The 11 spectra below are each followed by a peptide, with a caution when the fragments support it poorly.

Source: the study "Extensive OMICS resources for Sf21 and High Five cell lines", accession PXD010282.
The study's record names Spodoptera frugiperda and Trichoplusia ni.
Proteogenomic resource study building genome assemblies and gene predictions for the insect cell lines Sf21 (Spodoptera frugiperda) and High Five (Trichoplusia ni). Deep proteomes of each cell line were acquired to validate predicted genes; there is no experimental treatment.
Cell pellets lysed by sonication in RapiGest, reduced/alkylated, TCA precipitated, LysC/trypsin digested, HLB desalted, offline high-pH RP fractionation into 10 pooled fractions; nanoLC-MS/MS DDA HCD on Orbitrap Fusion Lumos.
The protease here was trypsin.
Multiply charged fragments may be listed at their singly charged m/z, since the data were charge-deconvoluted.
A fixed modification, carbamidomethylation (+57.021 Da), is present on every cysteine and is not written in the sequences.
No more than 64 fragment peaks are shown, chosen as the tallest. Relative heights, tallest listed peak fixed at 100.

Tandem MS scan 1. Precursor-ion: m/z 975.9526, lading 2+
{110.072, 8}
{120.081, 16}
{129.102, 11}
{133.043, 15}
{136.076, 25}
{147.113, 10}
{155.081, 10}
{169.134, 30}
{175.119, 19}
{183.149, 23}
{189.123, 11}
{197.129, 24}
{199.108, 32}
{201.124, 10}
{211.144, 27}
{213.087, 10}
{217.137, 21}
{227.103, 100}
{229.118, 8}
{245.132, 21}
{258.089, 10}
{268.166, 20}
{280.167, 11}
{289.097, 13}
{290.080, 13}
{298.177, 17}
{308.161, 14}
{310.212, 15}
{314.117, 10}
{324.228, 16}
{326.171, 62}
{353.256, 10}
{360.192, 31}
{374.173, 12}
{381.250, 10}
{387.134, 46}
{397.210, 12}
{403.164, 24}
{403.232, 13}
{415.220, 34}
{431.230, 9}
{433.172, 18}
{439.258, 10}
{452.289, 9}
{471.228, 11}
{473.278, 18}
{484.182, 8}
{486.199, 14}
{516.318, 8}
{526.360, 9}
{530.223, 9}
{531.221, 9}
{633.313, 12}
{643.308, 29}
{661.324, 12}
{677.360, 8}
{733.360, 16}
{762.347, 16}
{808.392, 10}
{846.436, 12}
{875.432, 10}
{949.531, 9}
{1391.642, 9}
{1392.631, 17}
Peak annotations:
415.220	y4
136.076	immonium Y
245.132	b2
217.137	a2
733.360	b6
133.043	immonium C(cam)
846.436	b7
397.210	y4-H2O
374.173	b3
471.228	b4
189.123	y2
Interpretation: LMEPVYLCEIQCPEVA
Estimated probability: 0.85
Next best: none found
Specificity: one end was not made by the enzyme

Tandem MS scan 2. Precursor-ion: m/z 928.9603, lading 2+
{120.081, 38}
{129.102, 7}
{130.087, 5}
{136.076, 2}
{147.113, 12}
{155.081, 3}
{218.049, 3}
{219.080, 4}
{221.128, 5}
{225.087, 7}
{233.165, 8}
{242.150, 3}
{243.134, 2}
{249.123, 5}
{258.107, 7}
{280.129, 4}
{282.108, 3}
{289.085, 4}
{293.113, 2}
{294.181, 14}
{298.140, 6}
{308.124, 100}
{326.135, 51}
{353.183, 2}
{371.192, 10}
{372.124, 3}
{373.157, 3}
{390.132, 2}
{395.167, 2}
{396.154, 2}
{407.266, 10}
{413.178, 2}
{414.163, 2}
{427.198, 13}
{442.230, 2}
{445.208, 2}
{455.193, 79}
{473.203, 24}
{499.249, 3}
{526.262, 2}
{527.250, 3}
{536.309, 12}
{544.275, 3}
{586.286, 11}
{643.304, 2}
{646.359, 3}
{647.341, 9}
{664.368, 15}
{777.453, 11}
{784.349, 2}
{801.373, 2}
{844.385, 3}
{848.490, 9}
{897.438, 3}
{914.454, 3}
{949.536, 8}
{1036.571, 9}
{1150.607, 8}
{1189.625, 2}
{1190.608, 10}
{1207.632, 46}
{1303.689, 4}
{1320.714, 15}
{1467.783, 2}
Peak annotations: no assignments
Interpretation: unidentified

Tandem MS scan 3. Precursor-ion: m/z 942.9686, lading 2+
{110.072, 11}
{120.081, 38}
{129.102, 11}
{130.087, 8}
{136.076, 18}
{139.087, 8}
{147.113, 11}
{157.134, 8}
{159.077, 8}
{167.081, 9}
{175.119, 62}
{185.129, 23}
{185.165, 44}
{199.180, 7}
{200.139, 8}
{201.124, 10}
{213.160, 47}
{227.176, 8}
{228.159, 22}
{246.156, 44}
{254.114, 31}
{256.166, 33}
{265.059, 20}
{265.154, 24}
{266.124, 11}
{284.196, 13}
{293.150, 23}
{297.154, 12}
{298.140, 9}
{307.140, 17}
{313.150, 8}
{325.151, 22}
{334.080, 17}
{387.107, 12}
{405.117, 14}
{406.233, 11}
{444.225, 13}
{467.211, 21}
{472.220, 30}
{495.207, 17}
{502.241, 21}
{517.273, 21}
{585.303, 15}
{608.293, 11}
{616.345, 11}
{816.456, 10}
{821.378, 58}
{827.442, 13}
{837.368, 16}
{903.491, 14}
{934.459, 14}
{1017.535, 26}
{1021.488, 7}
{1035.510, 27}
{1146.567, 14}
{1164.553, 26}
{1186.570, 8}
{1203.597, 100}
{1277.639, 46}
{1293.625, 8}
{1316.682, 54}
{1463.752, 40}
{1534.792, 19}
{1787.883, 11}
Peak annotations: no assignments
Interpretation: no reliable match

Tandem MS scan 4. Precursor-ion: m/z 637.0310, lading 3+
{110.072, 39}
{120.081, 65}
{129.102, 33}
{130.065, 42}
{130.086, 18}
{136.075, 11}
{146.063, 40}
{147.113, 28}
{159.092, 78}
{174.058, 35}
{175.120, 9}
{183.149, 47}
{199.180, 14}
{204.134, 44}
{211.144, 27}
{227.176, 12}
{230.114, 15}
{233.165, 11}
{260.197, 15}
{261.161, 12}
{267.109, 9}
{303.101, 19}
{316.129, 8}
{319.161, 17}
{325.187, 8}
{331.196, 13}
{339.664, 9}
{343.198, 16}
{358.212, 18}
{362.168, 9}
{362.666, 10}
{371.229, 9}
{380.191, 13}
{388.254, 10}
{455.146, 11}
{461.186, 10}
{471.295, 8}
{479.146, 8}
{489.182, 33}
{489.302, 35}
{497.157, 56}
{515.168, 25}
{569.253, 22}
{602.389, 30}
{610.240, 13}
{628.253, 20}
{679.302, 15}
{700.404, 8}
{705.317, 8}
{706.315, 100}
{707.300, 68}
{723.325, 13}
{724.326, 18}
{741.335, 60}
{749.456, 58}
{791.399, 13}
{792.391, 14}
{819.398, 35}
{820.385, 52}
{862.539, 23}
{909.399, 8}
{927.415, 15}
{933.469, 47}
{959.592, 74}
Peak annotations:
706.315	b6-H2O
959.592	y8
707.300	b6-NH3
120.081	immonium F
749.456	y6
820.385	b7-NH3
933.469	b8-NH3
183.149	int. LP-CO
110.072	immonium H
819.398	b7-H2O
489.302	y4
129.102	y1-H2O
602.389	y5
147.113	y1
211.144	int. LP
862.539	y7
569.253	b5-H2O
724.326	b6
130.086	y1-NH3
358.212	int. PLF
343.198	int. LTQ
260.197	y2
230.114	int. TQ
199.180	int. LL-CO
380.191	int. IEH
227.176	int. LL
261.161	int. LF
233.165	int. LF-CO
362.666	b6++
388.254	y3
371.229	y3-NH3
267.109	int. EH
325.187	int. LTQ-H2O
471.295	y4-H2O
700.404	int. PLFLTQ
Interpretation: QN[+0.9840]TIEHLLPLFLTQLK
Estimated probability: 0.90
Next best: none found

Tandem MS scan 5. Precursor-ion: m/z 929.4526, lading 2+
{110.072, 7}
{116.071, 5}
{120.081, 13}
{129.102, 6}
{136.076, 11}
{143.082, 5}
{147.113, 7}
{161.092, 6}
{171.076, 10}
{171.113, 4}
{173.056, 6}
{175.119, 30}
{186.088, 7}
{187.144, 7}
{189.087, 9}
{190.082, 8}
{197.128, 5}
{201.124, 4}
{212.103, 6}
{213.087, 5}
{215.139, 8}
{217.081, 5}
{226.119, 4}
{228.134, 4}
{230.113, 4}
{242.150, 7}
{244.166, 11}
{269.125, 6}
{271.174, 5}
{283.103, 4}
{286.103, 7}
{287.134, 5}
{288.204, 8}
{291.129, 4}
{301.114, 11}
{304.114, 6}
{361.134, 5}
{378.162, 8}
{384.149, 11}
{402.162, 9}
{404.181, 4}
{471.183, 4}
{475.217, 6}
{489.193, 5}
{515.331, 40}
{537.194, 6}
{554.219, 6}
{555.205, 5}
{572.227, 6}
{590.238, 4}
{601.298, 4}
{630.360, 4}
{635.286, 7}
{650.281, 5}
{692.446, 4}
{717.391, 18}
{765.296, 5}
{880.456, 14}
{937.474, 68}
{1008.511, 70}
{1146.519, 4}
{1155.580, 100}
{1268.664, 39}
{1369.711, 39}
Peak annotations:
1155.580	y10
1008.511	y9
937.474	y8
515.331	y4
1369.711	y12
1268.664	y11
175.119	y1
717.391	y6
880.456	y7
120.081	immonium F
301.114	int. DGQ
136.076	immonium Y
171.076	b2-H2O
189.087	b2
402.162	int. TDGQ
215.139	int. TL
288.204	y2
286.103	b3-H2O
186.088	int. GQ
187.144	int. TL-CO
173.056	int. DG
212.103	int. QT-H2O
161.092	a2
572.227	b6-H2O
304.114	b3
269.125	int. GQT-H2O
217.081	int. TD
361.134	b4
197.128	int. TL-H2O
489.193	b5
287.134	int. GQT
271.174	y2-NH3
230.113	int. QT
471.183	b5-H2O
630.360	y5
590.238	b6
228.134	int. NI
Interpretation: STDGQTLFAGYSDNIIR
Estimated probability: 0.99
Next best: none found
Specificity: one end was not made by the enzyme

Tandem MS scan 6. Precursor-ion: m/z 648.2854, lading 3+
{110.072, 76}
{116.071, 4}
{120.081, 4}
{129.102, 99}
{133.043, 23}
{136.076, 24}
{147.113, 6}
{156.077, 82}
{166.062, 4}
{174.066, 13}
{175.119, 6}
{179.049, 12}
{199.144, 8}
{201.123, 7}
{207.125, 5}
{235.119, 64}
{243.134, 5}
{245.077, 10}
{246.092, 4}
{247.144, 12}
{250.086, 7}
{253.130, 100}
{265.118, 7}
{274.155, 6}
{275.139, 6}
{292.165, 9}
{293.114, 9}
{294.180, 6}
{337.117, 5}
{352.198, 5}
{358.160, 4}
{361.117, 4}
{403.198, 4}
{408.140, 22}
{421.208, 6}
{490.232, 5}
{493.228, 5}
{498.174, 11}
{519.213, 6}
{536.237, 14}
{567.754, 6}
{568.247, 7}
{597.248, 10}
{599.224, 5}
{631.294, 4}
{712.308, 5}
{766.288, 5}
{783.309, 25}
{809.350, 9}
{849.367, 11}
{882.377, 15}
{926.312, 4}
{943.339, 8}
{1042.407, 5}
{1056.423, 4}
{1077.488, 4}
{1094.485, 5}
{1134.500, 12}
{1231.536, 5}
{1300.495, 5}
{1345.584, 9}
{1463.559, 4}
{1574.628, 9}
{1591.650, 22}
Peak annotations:
253.130	y2
156.077	y1
110.072	immonium H
235.119	y2-H2O
136.076	immonium Y
133.043	immonium C(cam)
1591.650	b13
408.140	int. YED
536.237	b4
1134.500	y10
498.174	int. HNMD
849.367	y7
245.077	int. ED
809.350	b6
292.165	b2
293.114	int. YE
1345.584	b11
1574.628	b13-NH3
265.118	int. YE-CO
421.208	b3
567.754	y10++
519.213	b4-NH3
274.155	b2-H2O
275.139	b2-NH3
1094.485	b9
712.308	y6
352.198	y3
1231.536	b10
358.160	int. EDI
361.117	int. NMD
246.092	int. NM
403.198	b3-H2O
Interpretation: KYEDICPSTHNMDVPH
Estimated probability: 0.99
Next best: none found
Specificity: one end was not made by the enzyme

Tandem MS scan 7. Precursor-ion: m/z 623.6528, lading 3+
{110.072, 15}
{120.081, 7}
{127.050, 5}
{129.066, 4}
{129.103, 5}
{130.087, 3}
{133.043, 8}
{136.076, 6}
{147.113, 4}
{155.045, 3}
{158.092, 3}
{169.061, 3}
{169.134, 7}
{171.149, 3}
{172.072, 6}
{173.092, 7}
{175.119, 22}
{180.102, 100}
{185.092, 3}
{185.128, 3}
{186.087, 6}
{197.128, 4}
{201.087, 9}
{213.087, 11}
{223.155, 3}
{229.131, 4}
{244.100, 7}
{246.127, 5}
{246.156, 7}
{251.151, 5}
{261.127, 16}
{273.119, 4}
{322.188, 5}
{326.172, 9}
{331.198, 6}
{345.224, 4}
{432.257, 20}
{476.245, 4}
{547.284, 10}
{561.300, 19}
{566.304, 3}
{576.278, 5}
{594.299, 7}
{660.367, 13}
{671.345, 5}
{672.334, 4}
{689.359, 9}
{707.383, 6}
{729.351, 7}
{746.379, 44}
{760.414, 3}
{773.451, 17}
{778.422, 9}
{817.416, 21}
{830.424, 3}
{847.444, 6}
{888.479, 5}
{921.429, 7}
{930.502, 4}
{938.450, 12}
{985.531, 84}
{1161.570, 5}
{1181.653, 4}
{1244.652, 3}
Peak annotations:
746.379	y7
175.119	y1
817.416	y8
432.257	y4
561.300	y5
110.072	immonium H
938.450	b9
689.359	y6
778.422	b8
133.043	immonium C(cam)
921.429	b9-NH3
594.299	b6
246.156	y2
729.351	y7-NH3
707.383	b7
172.072	b2
671.345	y6-H2O
1161.570	y11
322.188	int. ALH
273.119	b3
930.502	y9
672.334	y6-NH3
229.131	y2-NH3
345.224	y3
155.045	b2-NH3
760.414	b8-H2O
566.304	a6
158.092	y1-NH3
Interpretation: GNTALHIACLAGQESVAR as its M+1 isotope
Estimated probability: 0.99
Next best: none found

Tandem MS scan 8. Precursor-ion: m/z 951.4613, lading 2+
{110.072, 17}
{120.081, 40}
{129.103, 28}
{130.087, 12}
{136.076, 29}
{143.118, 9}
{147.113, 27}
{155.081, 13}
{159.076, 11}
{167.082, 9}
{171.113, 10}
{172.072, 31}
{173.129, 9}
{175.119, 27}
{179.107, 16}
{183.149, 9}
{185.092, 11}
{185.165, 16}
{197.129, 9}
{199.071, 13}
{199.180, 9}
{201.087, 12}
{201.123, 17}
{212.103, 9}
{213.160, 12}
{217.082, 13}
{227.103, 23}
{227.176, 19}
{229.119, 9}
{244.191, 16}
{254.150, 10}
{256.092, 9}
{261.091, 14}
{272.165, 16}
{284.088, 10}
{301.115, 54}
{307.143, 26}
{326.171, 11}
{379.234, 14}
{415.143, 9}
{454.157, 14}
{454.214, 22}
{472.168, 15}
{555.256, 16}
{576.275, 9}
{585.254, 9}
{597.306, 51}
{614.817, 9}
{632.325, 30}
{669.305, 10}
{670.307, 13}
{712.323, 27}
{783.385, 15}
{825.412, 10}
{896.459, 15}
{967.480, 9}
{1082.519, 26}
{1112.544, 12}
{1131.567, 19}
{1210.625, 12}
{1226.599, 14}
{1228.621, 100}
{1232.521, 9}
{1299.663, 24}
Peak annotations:
1228.621	y11
597.306	int. PPALW[+31.9898]
632.325	y6
129.103	y1-H2O
147.113	y1
1299.663	y12
1131.567	y10
472.168	b5-H2O
379.234	int. LAPP
217.082	b2
199.071	b2-H2O
130.087	y1-NH3
585.254	b6-H2O
415.143	b4-H2O
614.817	y11++
Interpretation: ESDTGLAPPALW[+31.9898]DLAADK
Estimated probability: 0.35
Next best: none found

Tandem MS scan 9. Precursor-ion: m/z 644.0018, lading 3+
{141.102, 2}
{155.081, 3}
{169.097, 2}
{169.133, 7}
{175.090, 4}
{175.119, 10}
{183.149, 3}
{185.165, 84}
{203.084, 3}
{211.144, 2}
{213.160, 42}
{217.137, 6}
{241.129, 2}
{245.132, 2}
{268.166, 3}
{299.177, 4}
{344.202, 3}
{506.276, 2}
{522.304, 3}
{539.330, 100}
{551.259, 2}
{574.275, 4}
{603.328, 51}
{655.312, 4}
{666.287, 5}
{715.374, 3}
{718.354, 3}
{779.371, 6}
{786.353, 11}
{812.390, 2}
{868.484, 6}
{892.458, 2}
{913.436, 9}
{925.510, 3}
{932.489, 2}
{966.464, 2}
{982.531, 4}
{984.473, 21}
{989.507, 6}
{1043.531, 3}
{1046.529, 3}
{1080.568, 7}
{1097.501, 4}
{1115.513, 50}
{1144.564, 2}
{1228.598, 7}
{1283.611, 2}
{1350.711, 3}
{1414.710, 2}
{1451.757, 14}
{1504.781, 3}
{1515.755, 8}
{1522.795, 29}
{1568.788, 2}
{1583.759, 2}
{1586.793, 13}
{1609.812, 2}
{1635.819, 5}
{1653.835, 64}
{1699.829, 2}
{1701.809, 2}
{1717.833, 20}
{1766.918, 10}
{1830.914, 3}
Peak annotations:
539.330	y5-CH4SO
185.165	a2
1653.835	y15-CH4SO
603.328	y5
213.160	b2
1522.795	y14-CH4SO
1717.833	y15
1451.757	y13-CH4SO
1586.793	y14
175.119	y1
1766.918	y16-CH4SO
1515.755	y13
1080.568	y10-CH4SO
868.484	y8-CH4SO
1350.711	y12-CH4SO
344.202	b3
1830.914	y16
718.354	y6
932.489	y8
1144.564	y10
506.276	y4
1568.788	y14-H2O
1414.710	y12
1699.829	y15-H2O
Interpretation: VLMATNRPDTLDPALM[+15.9949]R
Estimated probability: 0.99
Next best: none found

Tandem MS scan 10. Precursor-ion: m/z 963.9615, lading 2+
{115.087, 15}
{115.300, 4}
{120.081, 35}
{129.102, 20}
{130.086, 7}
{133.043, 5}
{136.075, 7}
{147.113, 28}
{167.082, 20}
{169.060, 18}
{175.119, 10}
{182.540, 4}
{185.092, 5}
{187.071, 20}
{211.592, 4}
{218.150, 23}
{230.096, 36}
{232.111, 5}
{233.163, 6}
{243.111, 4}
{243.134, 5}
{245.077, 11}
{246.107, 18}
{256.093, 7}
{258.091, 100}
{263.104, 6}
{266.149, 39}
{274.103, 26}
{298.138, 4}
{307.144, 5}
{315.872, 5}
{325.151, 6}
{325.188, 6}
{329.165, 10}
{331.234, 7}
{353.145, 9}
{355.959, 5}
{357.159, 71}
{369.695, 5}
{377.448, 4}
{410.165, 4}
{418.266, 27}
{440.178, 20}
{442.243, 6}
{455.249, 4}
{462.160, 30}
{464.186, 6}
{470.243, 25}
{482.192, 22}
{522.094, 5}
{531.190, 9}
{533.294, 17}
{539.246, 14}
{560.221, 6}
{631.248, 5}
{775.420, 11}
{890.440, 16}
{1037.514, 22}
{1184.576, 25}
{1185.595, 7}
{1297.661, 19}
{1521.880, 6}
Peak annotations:
357.159	int. PCV
120.081	immonium F
147.113	y1
418.266	y4
274.103	b3
470.243	int. PCVL
1184.576	y10
218.150	y2
1037.514	y9
129.102	y1-H2O
187.071	b2
1297.661	y11
169.060	b2-H2O
246.107	a3
533.294	y5
890.440	y8
775.420	y7
531.190	b5
353.145	b4-H2O
331.234	y3
130.086	y1-NH3
256.093	b3-H2O
133.043	immonium C(cam)
Interpretation: [+27.9949]-SASPCVLFFDELDSIAK
Estimated probability: 0.90
Next best: none found

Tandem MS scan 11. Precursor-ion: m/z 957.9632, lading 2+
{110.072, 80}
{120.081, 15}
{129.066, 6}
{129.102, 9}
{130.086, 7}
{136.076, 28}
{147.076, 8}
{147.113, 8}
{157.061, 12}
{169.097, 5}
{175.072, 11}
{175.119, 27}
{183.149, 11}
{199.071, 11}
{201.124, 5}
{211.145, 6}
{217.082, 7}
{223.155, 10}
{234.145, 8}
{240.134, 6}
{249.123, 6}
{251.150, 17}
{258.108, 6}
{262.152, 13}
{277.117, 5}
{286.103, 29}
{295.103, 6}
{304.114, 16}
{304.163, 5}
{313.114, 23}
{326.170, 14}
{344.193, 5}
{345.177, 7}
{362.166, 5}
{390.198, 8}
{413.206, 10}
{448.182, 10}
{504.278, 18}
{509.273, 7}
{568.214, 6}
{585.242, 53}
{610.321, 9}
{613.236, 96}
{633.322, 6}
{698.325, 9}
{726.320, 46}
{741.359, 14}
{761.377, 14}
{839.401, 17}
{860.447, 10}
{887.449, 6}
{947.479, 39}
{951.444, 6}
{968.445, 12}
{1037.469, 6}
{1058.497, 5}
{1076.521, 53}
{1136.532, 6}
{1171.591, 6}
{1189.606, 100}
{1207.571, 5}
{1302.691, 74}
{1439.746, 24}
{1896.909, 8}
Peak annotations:
1189.606	y10
613.236	b5
110.072	immonium H
1302.691	y11
585.242	a5
1076.521	y9
726.320	b6
947.479	y8
136.076	immonium Y
175.119	y1
1439.746	y12
313.114	b3
504.278	y4
839.401	b7
251.150	int. HL
761.377	y6
968.445	b8
199.071	b2
223.155	int. HL-CO
860.447	y7
698.325	a6
217.082	int. ES
633.322	y5
1171.591	y10-H2O
258.108	int. QE
1136.532	b10-H2O
295.103	b3-H2O
1037.469	b9-H2O
201.124	int. SL
304.163	y2
Interpretation: ES[-18.0106]NYHLLESVQESLER
Estimated probability: 0.65
Next best: E[-18.0106]SNYHLLESVQESLER - 0.10